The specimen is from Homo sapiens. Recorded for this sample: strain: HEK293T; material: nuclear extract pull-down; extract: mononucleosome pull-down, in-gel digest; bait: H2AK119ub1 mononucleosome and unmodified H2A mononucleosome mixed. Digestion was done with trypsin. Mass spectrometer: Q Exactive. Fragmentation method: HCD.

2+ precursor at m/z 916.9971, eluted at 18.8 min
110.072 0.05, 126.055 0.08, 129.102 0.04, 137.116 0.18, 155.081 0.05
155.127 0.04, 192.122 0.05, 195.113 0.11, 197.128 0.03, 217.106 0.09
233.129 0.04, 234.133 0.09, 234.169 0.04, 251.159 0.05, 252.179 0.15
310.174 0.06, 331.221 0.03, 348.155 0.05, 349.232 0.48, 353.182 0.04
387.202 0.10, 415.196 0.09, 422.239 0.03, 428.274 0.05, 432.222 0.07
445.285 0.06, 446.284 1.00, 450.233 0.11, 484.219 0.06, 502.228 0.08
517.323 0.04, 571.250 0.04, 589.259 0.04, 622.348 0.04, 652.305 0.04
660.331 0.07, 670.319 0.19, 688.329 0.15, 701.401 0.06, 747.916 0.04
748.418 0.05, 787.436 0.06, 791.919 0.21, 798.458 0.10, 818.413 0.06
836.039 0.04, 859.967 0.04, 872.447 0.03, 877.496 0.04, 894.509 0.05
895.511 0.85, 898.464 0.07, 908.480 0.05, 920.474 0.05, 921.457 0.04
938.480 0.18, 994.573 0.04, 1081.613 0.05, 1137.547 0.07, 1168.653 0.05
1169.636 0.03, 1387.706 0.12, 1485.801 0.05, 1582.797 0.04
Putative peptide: NK(+8)PGPYSSVPPPSAPPPK(+8)
Conf.: 99%
Theoretical neutral mass: 1831.9803 Da
Mass error: -0.4 ppm
Matched intensity: 72%
Bonds covered: 13 of 17
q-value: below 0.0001
Observed mass: 1831.980 Da
Annotation: 137.116 -> y1-H2O, 155.081 -> int. PG, 155.127 -> y1, 195.113 -> int. PP, 197.128 -> int. VP, 234.133 -> b2-NH3, 234.169 -> y2-H2O, 251.159 -> b2, 252.179 -> y2, 331.221 -> y3-H2O, 348.155 -> int. PYS, 349.232 -> y3, 353.182 -> int. PPSA, 415.196 -> int. PGPY, 428.274 -> y4-H2O, 446.284 -> y4, 450.233 -> int. PPPSA, 502.228 -> int. PGPYS, 517.323 -> y5, 589.259 -> int. PGPYSS, 701.401 -> y7, 791.919 -> y16++, 798.458 -> y8, 859.967 -> y17++, 877.496 -> y9-H2O, 895.511 -> y9, 908.480 -> p-NH3++, 920.474 -> b9-H2O, 921.457 -> b9-NH3, 938.480 -> b9, 994.573 -> y10, 1081.613 -> y11, 1168.653 -> y12, 1387.706 -> b14